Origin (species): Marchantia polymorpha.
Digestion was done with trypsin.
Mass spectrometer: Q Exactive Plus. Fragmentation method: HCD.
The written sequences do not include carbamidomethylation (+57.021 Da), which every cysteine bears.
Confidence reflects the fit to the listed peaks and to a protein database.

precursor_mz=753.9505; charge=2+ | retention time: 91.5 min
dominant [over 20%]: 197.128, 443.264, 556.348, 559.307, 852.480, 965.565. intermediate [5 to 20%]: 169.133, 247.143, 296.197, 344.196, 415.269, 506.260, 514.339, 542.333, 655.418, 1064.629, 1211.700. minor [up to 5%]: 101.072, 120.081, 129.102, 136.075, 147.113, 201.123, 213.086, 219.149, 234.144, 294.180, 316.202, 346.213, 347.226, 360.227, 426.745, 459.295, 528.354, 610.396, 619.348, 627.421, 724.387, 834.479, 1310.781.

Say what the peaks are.
y1 = 147.11 | y2 = 234.14 | y3 = 347.23 | y5 = 559.31 | y8 = 852.48 | y8²⁺ = 426.75 | y9 = 965.57 | y10 = 1064.63 | y11 = 1211.70 | y12 = 1310.78 | b2 = 197.13 | b3 = 296.20 | b4 = 443.26 | b5 = 542.33 | b6 = 655.42 | y1-H2O = 129.10 | a2 = 169.13 | a4 = 415.27 | a5 = 514.34 | a6 = 627.42 | int. IS = 201.12 | int. PD = 213.09 | int. VF-CO = 219.15 | int. VF = 247.14 | int. PPV = 294.18 | int. PVF = 344.20 | int. VFV = 346.21 | int. FVL = 360.23 | int. VFVL = 459.30 | int. PPVPD = 506.26 | int. PVFVL = 556.35 | int. PPVPDI = 619.35 | imm F = 120.08

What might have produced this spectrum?
VPVFVLPPVPDISK, probability 99%

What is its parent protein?
Dethiobiotin synthase (AXG93_2899s1210, A0A176VCL0), residues 377 to 390; it is shared, with other genes numbering 1.